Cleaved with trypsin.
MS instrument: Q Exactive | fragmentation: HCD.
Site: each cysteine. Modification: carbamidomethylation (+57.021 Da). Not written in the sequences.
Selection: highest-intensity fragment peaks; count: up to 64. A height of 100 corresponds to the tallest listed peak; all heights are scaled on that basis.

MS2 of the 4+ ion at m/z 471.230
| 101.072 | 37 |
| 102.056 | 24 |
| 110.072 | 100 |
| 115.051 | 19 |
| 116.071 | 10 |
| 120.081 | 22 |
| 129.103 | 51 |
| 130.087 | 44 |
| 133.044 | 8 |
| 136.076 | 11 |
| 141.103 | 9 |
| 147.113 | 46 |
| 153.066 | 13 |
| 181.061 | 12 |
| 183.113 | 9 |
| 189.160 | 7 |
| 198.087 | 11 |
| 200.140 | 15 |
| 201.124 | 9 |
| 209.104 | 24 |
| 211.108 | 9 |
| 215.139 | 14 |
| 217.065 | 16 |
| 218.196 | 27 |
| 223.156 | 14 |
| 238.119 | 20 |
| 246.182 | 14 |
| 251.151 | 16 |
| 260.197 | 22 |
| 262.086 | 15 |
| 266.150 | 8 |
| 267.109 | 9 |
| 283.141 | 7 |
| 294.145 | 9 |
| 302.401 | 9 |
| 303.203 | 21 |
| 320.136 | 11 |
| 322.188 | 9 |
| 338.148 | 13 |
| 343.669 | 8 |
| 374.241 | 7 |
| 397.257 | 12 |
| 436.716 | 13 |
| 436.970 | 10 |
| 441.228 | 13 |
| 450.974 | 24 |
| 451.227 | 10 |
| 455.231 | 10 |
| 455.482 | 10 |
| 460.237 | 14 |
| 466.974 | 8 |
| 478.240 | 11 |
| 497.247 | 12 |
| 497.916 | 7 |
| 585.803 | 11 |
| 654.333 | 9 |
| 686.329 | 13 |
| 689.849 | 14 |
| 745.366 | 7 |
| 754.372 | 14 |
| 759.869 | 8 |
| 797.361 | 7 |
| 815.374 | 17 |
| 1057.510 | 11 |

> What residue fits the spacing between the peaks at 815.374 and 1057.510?
The separation is 242.136, consistent with lysine (K) with a diglycine remnant of ubiquitin at residue mass 242.138.

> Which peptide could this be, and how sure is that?
M[+15.9949]NLEAHLK[+114.0429]ECEHIK (99%)

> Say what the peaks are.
{"102.06": "immonium E", "110.07": "immonium H", "129.10": "y1-H2O+", "130.09": "y1-NH3+", "133.04": "immonium C(cam)", "147.11": "y1+", "198.09": "b2-CH4SO+", "260.20": "y2+", "262.09": "b2+", "320.14": "internal EAH-H2O", "322.19": "internal AHL", "338.15": "internal EAH", "343.67": "y5++", "397.26": "y3+", "455.23": "prec-CH4SO++++", "455.48": "prec-CH4SO++++ M+1", "460.24": "y10+++", "466.97": "prec-NH3++++", "585.80": "y8++", "654.33": "y9++", "686.33": "y5+", "689.85": "y10++", "745.37": "y11-H2O++", "754.37": "y11++", "797.36": "y6-H2O+", "815.37": "y6+", "1057.51": "y7+"}

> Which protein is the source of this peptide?
E3 ubiquitin-protein ligase TRAF7 (TRAF7, Q6Q0C0), residues 245 to 258.

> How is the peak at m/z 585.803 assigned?
m/z 585.803 is y8++: the last 8 residues (LKECEHIK), charge 2+.